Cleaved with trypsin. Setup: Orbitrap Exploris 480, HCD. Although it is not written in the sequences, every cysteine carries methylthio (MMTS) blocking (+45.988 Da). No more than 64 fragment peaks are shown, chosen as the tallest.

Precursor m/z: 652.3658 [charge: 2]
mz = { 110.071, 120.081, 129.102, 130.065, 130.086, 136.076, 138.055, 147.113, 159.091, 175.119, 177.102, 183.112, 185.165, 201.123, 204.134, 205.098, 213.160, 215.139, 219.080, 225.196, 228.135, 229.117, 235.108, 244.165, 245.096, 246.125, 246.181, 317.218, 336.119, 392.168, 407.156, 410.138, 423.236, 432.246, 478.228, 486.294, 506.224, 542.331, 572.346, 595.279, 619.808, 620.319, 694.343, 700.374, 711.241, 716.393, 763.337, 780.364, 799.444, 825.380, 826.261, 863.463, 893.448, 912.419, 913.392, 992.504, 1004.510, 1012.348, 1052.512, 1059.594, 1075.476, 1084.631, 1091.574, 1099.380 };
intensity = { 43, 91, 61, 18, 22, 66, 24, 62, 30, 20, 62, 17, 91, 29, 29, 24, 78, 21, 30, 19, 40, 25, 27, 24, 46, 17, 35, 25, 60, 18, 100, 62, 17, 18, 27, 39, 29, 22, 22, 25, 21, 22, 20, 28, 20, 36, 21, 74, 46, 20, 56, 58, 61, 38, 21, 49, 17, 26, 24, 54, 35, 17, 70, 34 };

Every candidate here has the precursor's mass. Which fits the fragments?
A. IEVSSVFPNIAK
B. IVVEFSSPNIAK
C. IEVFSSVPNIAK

B, IVVEFSSPNIAK.

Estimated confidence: 99%
Matched peaks: [(120.081, "immonium F"), (129.102, "y1-H2O"), (130.086, "y1-NH3"), (147.113, "y1"), (185.165, "a2"), (201.123, "y2-NH3"), (213.160, "b2"), (542.331, "y5"), (716.393, "y7"), (863.463, "y8"), (992.504, "y9"), (1091.574, "y10")]